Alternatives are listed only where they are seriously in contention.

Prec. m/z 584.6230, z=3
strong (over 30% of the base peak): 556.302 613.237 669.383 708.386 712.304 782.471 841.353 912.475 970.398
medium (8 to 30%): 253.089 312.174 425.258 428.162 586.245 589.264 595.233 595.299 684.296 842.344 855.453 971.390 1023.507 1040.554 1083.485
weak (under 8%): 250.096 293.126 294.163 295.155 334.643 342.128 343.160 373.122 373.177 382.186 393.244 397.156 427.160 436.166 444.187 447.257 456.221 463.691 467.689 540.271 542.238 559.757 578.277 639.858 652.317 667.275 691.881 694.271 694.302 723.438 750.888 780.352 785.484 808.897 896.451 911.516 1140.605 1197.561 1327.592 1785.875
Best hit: HDSSWVEELLMLHR
Reliability: almost certain, 99%
Other candidates: -
PTMs: none
Formula: C77H118N22O23S
Mass error: +0.6 ppm
Intensity explained: 59%
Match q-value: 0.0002
Ions assigned: 312.174 = y2; 425.258 = y3; 556.302 = y4; 669.383 = y5; 782.471 = y6; 911.516 = y7; 1040.554 = y8; 253.089 = b2; 427.160 = b4; 613.237 = b5; 712.304 = b6; 841.353 = b7; 970.398 = b8; 1083.485 = b9; 542.238 = b9^2; 1327.592 = b11; 295.155 = y2-NH3; 447.257 = y7-H2O^2; 595.233 = b5-H2O; 694.302 = b6-H2O

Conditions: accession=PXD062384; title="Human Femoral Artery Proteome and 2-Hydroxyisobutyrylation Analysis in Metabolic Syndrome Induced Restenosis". The sample comes from Homo sapiens. Digestion of the proteins employed trypsin. Spectra from timsTOF Pro. Processing: isotope clusters collapsed and converted to charge 1; other peaks left as measured.